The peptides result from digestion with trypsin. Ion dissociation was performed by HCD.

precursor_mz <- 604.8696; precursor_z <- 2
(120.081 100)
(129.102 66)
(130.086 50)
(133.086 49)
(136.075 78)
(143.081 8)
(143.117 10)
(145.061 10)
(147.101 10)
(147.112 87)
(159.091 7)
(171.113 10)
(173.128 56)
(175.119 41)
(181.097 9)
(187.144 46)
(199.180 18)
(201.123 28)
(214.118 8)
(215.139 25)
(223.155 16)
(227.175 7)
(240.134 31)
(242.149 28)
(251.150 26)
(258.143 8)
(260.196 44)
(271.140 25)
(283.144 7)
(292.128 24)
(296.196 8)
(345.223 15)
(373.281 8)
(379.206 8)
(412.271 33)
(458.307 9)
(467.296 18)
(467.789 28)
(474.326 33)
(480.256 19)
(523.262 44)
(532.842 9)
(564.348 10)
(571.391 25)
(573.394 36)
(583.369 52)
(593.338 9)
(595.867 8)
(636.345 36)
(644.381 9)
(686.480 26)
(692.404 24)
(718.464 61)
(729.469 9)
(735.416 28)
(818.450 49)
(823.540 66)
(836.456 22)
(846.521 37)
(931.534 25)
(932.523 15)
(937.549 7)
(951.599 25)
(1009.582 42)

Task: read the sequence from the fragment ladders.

The precursor at m/z 604.8696, charge 2+, has a neutral mass of 1207.725 Da.

Reading from the C-terminal end, the y series starts at water plus a proton (19.018):
y1 147.112: +128.094 = K
y2 260.196: +113.084 = L/I
y3 373.281: +113.085 = L/I
y4 474.326: +101.045 = T
y5 573.394: +99.068 = V
y6 686.480: +113.086 = L/I
y7 823.540: +137.060 = H
y8 951.599: +128.059 = Q
Delta (MH+ - last y): 257.13 = a gap that may be A + W, or E + K, or R + T (this step gives no order)

b ions, from the N-terminus, starting at a proton (1.007):
b? 145.061: +144.054 = a gap that may be G + S (this step gives no order)
b? 258.143: +113.082 = L/I
b? 523.262: +265.119 = a gap that may be H + Q (this step gives no order)
b? 636.345: +113.083 = L/I
b? 735.416: +99.071 = V
b? 836.456: +101.040 = T
MH+ - H2O - last b ion: 354.27 = an unresolved gap

Partial sequence: [144.054 Da]LQHLVTLLK. L stands for leucine or isoleucine, which have the same mass.

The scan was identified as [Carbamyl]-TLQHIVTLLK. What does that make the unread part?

Gap 144.054 -> [Carbamyl]-T (144.053)
Whole peptide: calculated 1207.729 Da, measured 1207.725.

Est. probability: 99%
Annotated peaks:
147.112  y_1
260.196  y_2
373.281  y_3
474.326  y_4
573.394  y_5
686.480  y_6
823.540  y_7
412.271  y_7++
951.599  y_8
532.842  y_9++
145.061  b_1
258.143  b_2
523.262  b_4
636.345  b_5
735.416  b_6
836.456  b_7
129.102  y_1-H2O
130.086  y_1-NH3
467.296  y_8-H2O++
467.789  y_8-NH3++
240.134  b_2-H2O
818.450  b_7-H2O
931.534  b_8-H2O
932.523  b_8-NH3
595.867  precursor-H2O++
173.128  internal VT-CO
187.144  internal TL-CO
199.180  internal LL-CO
201.123  internal VT
215.139  internal TL
223.155  internal HI-CO
227.175  internal LL
242.149  internal LQ
251.150  internal HI
379.206  internal LQH